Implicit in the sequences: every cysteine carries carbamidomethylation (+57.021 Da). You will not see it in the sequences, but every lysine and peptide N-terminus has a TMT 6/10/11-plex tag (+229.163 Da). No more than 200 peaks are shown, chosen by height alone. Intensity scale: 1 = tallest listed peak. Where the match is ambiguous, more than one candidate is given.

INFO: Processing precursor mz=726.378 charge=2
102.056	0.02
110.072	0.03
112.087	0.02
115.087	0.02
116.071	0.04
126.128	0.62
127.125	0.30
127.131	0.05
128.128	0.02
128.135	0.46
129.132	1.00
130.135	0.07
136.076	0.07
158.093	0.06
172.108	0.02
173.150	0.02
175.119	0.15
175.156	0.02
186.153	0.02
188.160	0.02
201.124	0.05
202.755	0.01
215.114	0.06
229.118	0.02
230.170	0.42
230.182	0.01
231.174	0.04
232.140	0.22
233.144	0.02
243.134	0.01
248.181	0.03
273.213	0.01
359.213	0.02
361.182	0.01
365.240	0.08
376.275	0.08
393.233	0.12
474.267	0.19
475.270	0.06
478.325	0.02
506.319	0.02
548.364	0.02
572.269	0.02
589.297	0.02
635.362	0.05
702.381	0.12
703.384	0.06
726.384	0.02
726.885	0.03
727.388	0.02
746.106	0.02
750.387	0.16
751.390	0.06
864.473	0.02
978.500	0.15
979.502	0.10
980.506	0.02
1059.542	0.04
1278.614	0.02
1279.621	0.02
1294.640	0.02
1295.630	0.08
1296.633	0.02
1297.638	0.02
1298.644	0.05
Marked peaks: 102.056 [imm E] | 112.087 [imm R-NH3] | 126.128 [reporter ion] | 127.125 [reporter ion] | 127.131 [reporter ion] | 128.128 [reporter ion] | 128.135 [reporter ion] | 129.132 [reporter ion] | 130.135 [reporter ion] | 136.076 [imm Y] | 158.093 [y1-NH3] | 175.119 [y1] | 201.124 [internal DI-CO] | 215.114 [y2-NH3] | 229.118 [internal DI] | 230.170 [whole tag] | 231.174 [whole tag iso1] | 232.140 [y2] | 233.144 [y2 iso1] | 243.134 [internal LE] | 361.182 [y3] | 365.240 [a1] | 393.233 [b1] | 474.267 [y4] | 475.270 [y4 iso1] | 478.325 [a2] | 506.319 [b2] | 572.269 [y5-NH3] | 589.297 [y5] | 635.362 [b3] | 702.381 [y6] | 703.384 [y6 iso1] | 726.384 [prec++] | 726.885 [prec++ iso1] | 727.388 [prec++ iso2] | 750.387 [b4] | 751.390 [b4 iso1] | 978.500 [b6] | 979.502 [b6 iso1] | 980.506 [b6 iso2] | 1059.542 [y9]
Candidate: YLEDIDIEGR
Match probability: 99%
Elemental formula: C61[13C]4H103N14[15N]O22; Theoretical neutral mass: 1450.7507 Da; Matched intensity: 88%; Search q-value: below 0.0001; From protein: pancreatic elastase (cela1.3, A0A8M9PRR3); Location: 35-44; Species: Danio rerio; Residues the ladder does not order: none

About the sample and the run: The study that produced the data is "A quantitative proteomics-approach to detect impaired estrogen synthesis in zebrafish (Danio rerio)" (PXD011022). In terms of species, the sample is from Danio rerio. Sample details: material: testis; time: 21 days exposure. Enzyme: trypsin. Which instrument? Q Exactive.